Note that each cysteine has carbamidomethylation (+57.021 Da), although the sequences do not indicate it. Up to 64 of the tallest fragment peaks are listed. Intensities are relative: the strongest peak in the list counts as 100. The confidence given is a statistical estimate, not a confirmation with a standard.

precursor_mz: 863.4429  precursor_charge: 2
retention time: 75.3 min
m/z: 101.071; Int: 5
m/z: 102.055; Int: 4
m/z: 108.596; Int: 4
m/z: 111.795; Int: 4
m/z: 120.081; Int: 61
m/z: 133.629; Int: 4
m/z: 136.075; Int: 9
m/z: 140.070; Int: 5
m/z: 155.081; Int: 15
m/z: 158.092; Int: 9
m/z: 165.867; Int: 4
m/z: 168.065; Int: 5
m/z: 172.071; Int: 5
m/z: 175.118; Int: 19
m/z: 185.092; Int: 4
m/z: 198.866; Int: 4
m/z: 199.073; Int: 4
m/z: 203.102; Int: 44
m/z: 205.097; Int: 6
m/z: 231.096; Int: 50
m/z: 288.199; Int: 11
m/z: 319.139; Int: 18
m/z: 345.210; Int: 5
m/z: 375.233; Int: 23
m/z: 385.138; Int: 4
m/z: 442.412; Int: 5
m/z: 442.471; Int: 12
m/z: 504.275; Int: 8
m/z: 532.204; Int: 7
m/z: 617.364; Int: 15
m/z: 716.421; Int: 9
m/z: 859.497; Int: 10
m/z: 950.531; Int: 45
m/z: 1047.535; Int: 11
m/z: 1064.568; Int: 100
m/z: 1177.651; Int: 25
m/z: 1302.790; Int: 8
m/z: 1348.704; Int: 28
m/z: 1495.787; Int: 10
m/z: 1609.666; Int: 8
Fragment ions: y1 +R = 175.118; y2 +L = 288.199; y3 +S = 375.233; y4 +E = 504.275; y5 +L = 617.364; y6 +V = 716.421; y8 +SF = 950.531; y9 +N = 1064.568; y10 +L = 1177.651; y12 +GN = 1348.704; y13 +F = 1495.787; b2 +TE = 231.096; y1-NH3 = 158.092; y9-NH3 = 1047.535; b5-NH3 = 532.204; a2 = 203.102; internal-GN = 172.071; internal-FG = 205.097; internal-FGN = 319.139; imm(E) = 102.055; imm(F) = 120.081
Interpretation: TEFGNLNSFVLESLR
ID confidence: almost certain
Modifications: none; Chemical formula: C77H120N20O25; Calculated monoisotopic mass: 1724.8733 Da; Precursor error: -1.2 ppm; Share of listed intensity explained: 81%; Bonds covered: 11 of 14; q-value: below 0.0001; Observed mass: 1724.871 Da; Stretches of unproven order: T1-E2, G4-N5, S8-F9

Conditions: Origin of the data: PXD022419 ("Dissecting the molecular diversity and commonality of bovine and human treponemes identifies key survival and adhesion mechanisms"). Experimental condition: material: cell pellet. Enzymatic digestion was performed using trypsin. The peptides were measured on Q Exactive.